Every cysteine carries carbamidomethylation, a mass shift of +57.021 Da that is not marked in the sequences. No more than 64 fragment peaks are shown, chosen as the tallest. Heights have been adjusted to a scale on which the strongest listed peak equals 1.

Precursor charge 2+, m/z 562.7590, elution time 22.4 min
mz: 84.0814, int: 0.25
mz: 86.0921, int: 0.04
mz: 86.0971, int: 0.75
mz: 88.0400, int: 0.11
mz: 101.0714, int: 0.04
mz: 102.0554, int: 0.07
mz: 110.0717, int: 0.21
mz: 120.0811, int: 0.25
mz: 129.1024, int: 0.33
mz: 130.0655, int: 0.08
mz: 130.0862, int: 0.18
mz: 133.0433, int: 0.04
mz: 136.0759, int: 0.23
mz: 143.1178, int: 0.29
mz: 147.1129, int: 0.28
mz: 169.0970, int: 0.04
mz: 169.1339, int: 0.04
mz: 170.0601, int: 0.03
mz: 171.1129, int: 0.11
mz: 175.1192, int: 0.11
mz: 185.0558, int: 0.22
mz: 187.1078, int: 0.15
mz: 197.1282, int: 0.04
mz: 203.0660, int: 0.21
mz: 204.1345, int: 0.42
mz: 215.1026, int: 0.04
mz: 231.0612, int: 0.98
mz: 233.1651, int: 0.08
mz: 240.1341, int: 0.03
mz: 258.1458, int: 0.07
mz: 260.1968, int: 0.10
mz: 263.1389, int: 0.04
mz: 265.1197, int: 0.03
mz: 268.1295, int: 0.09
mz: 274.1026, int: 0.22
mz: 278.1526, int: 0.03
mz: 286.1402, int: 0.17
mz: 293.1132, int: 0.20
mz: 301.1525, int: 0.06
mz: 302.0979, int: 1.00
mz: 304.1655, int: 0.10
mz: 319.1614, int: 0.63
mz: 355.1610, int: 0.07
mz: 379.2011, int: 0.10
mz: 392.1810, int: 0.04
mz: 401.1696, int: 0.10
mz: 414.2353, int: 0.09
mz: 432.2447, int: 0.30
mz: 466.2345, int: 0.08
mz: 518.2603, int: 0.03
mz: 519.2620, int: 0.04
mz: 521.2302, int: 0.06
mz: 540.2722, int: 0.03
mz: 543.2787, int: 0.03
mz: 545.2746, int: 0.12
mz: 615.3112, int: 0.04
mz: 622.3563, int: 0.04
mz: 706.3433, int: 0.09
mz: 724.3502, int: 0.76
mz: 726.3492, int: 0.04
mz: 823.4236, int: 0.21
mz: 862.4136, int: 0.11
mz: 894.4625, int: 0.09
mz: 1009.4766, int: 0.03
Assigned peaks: 147.1129 -> y_1 +K, 204.1345 -> y_2 +G, 319.1614 -> y_3 +D, 432.2447 -> y_4 +L, 724.3502 -> y_6 +YE, 823.4236 -> y_7 +V, 894.4625 -> y_8 +A, 1009.4766 -> y_9 +D, 231.0612 -> b_2 +DD, 302.0979 -> b_3 +A, 401.1696 -> b_4 +V, 129.1024 -> y_1-H2O, 130.0862 -> y_1-NH3, 187.1078 -> y_2-NH3, 301.1525 -> y_3-H2O, 414.2353 -> y_4-H2O, 543.2787 -> y_5-H2O, 706.3433 -> y_6-H2O, 88.0400 -> a_1, 203.0660 -> a_2, 274.1026 -> a_3, 143.1178 -> internal AV-CO, 171.1129 -> internal AV, 263.1389 -> internal VY, 265.1197 -> internal YE-CO, 286.1402 -> internal DAV, 293.1132 -> internal YE, 392.1810 -> internal VYE, 84.0814 -> K-NH3 immonium, 86.0971 -> L/I immonium, 102.0554 -> E immonium, 136.0759 -> Y immonium
Match: DDAVYELDGK
Reliability: 0.99
Could also be: none found
Modified residues: none
Intensity explained: 78%
From protein: Serine/arginine-rich splicing factor 5 (SRSF5, Q13243)
Position in protein: 51-60
Species: Homo sapiens
Residues the ladder does not order: Y5-E6

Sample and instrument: The biological material was derived from Homo sapiens. For these spectra the fragmentation method was HCD.